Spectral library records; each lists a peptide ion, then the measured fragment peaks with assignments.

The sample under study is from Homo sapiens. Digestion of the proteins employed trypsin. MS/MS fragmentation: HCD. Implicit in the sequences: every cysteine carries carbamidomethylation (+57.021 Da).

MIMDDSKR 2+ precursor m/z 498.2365
120.0806 = 27
129.1020 = 58
130.0861 = 17
136.0755 = 12
137.1163 = 15
143.1176 = 38
147.1124 = 26
158.0921 = 12 <y1-NH3+>
169.1330 = 24
172.1149 = 246
175.1184 = 120 <y1+>
185.1266 = 40
215.1378 = 23
216.1340 = 12 <int(SK)>
217.1363 = 839 <a2+>
245.1310 = 147 <b2+>
280.1873 = 18
298.2100 = 13
303.2109 = 13 <y2+>
362.0995 = 16 <int(MDD)>
373.2175 = 13 <y3-NH3+>
376.1721 = 62 <b3+>
376.6680 = 23
390.2449 = 162 <y3+>
413.7051 = 29
432.7149 = 66 <y7++>
451.2271 = 12
488.2449 = 14 <y4-NH3+>
505.2715 = 185 <y4+>
532.2822 = 13
603.2767 = 20 <y5-NH3+>
614.3232 = 13
615.2352 = 13
617.2972 = 12
620.2977 = 283 <y5+>
651.3448 = 16
664.3409 = 12
665.3408 = 13
729.3461 = 17
733.3237 = 26 <y6-H2O+>
734.3180 = 56 <y6-NH3+>
751.3375 = 999 <y6+>
780.3639 = 13
826.4010 = 19
847.4075 = 16
849.3660 = 13
864.4211 = 174 <y7+>
874.4081 = 13
895.3987 = 22
Match confidence: confident

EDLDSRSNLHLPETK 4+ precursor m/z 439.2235
102.0554 = 137 <a1+>
110.0715 = 999 <immonium H>
115.0865 = 93
120.0809 = 150
129.1022 = 545 <y1-H2O+>
130.0865 = 298 <y1-NH3+>
136.0757 = 130
147.1127 = 447 <y1+>
155.0810 = 119
181.0606 = 405
199.0713 = 241
201.1232 = 260
227.0668 = 180 <b2-H2O+>
227.1021 = 325 <int(PE)>
229.1193 = 116 <y4-NH3++>
230.1495 = 114 <y2-H2O+>
237.6306 = 79 <y4++>
248.1600 = 817 <y2+>
251.1491 = 92 <int(LH)>
284.0859 = 96
294.1431 = 87
310.1382 = 96 <int(PET-H2O)>
317.6790 = 85
328.1516 = 193 <int(PET)>
334.1870 = 134
348.1827 = 313
349.7182 = 177
362.7022 = 94 <y6++>
369.1759 = 195
385.2372 = 319
391.6988 = 324
397.1693 = 128
400.7506 = 102
404.7231 = 101
405.6960 = 442
427.9019 = 509 <y11+++>
441.7790 = 139
448.2404 = 254
456.2428 = 88 <y4-H2O+>
462.2372 = 340
466.2437 = 660 <y12+++>
474.2554 = 880 <y4+>
499.3404 = 117
503.9385 = 193 <y13+++>
517.7710 = 105
518.2736 = 135
519.7511 = 95
542.2793 = 120 <y14+++>
558.3007 = 204
559.2944 = 97
560.2424 = 90
561.2936 = 116
575.2822 = 202
587.3400 = 244 <y5+>
627.3934 = 123
645.3268 = 85
673.3290 = 262
724.3954 = 105 <y6+>
769.4594 = 100
786.4061 = 95
808.4324 = 97
810.3862 = 119
901.4252 = 96
923.4692 = 165
Match confidence: confident

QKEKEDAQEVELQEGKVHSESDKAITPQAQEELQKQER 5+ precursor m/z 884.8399
129.1012 = 309
175.1179 = 131 <y1+>
239.1478 = 307 <b2-H2O+>
240.1325 = 313 <b2-NH3+>
304.1604 = 129 <y2+>
386.2014 = 160 <b3+>
432.2191 = 147 <y3+>
461.7158 = 128
470.2279 = 155 <b8-H2O++>
470.7211 = 128 <b8-NH3++>
495.2537 = 144 <y12+++>
534.7465 = 236 <b9-H2O++>
535.2434 = 305 <b9-NH3++>
543.7519 = 212 <b9++>
560.3138 = 155 <y4+>
584.2805 = 203 <b10-H2O++>
629.8220 = 158 <y10++>
648.8026 = 294 <b11-H2O++>
688.3668 = 238 <y5+>
705.3472 = 135 <b12-H2O++>
742.3725 = 999 <y12++>
777.6509 = 146
777.9010 = 128
792.8946 = 502 <y13++>
801.4568 = 183 <y6+>
809.9053 = 217
818.4030 = 212
834.6760 = 126
849.4420 = 170 <y14++>
878.0305 = 269
878.2250 = 215
878.4372 = 133
881.2408 = 166 <precursor-H2O^5>
881.4339 = 734 <precursor-NH3^5>
881.6320 = 537 <precursor-NH3^5 isotope>
881.8322 = 989 <precursor-NH3^5 2nd isotope>
882.0330 = 761 <precursor-NH3^5 3rd isotope>
902.7644 = 271
912.7946 = 266 <y24+++>
930.4949 = 205 <y7+>
940.4489 = 174 <b8-NH3+>
949.5116 = 132
956.1389 = 199
992.8220 = 225
998.5045 = 245 <y26+++>
1009.4948 = 133
1009.7556 = 161
1036.1857 = 206 <y27+++>
1042.2670 = 147
1042.5203 = 146 <y8-NH3+>
1059.5299 = 288 <y8+>
1060.5480 = 160
1069.4847 = 163 <b9-NH3+>
1073.5415 = 142
1079.1952 = 244 <y28+++>
1112.9075 = 132
1155.5850 = 148
1187.5919 = 267 <y9+>
1226.6171 = 140 <y21++>
1258.6256 = 242 <y10+>
1276.6512 = 126
1297.6013 = 142 <b11-NH3+>
1314.6221 = 127 <b11+>
1483.7382 = 456 <y12+>
Match confidence: confident